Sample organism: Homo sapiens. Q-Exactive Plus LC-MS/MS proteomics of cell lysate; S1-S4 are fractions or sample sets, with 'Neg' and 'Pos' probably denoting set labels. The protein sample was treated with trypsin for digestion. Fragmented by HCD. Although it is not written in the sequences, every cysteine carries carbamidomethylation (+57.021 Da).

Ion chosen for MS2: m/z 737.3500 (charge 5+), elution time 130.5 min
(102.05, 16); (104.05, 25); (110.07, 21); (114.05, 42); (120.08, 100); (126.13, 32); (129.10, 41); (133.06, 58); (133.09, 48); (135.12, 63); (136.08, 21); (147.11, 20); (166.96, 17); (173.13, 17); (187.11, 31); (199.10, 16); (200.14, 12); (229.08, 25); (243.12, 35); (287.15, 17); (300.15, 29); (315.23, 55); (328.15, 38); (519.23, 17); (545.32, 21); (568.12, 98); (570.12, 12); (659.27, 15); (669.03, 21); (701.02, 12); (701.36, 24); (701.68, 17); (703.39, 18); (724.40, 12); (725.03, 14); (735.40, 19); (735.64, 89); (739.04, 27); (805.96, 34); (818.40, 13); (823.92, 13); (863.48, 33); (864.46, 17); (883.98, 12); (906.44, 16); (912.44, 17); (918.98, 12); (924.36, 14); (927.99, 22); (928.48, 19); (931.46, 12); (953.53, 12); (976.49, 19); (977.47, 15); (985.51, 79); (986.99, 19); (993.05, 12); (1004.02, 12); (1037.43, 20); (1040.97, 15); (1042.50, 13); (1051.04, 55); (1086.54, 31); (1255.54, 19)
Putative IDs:
1. [Acetyl]-ADVLDLHEAGGEDFAMDEDGDESIHKLKEKAKK	90%
Modified residues: acetylation on the N-terminus
Error: -9.0 ppm
Intensity explained: 37%
Bonds covered: 10 of 32
Taxon: Homo sapiens
Residues whose order the peaks leave open: L4-F14, G20-K32
Assigned peaks:
ion	m/z
immonium F	120.08
y17++	985.51
y18++	1051.04
b1+	114.05
y1-H2O+	129.10
b3+	328.15
y14++	805.96
y15++	863.48
y19++	1086.54
a3+	300.15
b2+	229.08
immonium M	104.05
y16++	927.99
immonium H	110.07
y1+	147.11
immonium E	102.05
y18-NH3++	1042.50
y16-H2O++	918.98
y18+++	701.02